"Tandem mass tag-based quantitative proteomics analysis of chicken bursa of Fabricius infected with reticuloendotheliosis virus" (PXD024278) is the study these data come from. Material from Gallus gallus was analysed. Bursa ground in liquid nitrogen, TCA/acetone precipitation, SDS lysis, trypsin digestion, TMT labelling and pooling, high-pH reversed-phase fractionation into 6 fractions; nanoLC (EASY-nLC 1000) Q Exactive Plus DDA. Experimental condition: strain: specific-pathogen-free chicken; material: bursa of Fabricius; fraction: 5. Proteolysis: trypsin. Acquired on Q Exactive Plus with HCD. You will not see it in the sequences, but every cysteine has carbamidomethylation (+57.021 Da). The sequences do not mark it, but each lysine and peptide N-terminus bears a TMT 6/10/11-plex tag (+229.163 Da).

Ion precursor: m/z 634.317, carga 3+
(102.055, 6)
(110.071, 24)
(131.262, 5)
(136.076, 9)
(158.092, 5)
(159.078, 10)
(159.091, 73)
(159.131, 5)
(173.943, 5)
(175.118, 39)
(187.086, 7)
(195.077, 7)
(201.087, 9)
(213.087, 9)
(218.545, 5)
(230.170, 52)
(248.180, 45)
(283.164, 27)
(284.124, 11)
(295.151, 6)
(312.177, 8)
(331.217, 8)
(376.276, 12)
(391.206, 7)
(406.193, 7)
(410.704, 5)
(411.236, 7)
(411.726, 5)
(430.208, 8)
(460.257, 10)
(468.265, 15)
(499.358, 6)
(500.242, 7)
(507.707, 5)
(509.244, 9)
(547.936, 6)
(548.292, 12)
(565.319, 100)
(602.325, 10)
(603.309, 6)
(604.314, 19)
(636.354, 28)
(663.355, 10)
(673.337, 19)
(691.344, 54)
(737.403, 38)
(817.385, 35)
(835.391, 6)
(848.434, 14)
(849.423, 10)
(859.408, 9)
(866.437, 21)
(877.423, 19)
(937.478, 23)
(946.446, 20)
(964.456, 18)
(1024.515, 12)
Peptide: TESGSWSAETAPGVHR, 99%
Chemical formula: C78[13C]4H126N23[15N]O28
Explained intensity: 72%
Bonds covered: 12 of 15
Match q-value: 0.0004
Source protein: SH2 domain containing 1A (SH2D1A, E1BV81)
Protein's organism: Gallus gallus
Fragment annotation:
* 102.055 = immonium E
* 110.071 = immonium H
* 158.092 = y1-17
* 159.078 = int(SA)
* 159.091 = immonium W
* 175.118 = y1
* 201.087 = int(AE)
* 230.170 = cleaved tag
* 283.164 = y5^2
* 295.151 = y2-17
* 312.177 = y2
* 331.217 = b1
* 391.206 = int(PGVH)
* 460.257 = b2
* 468.265 = y4
* 548.292 = y5-17
* 565.319 = y5
* 604.314 = b4
* 636.354 = y6
* 673.337 = b5-18
* 691.344 = b5
* 737.403 = y7
* 848.434 = y8-18
* 849.423 = y8-17
* 859.408 = b6-18
* 877.423 = b6
* 937.478 = y9
* 946.446 = b7-18
* 964.456 = b7
* 1024.515 = y10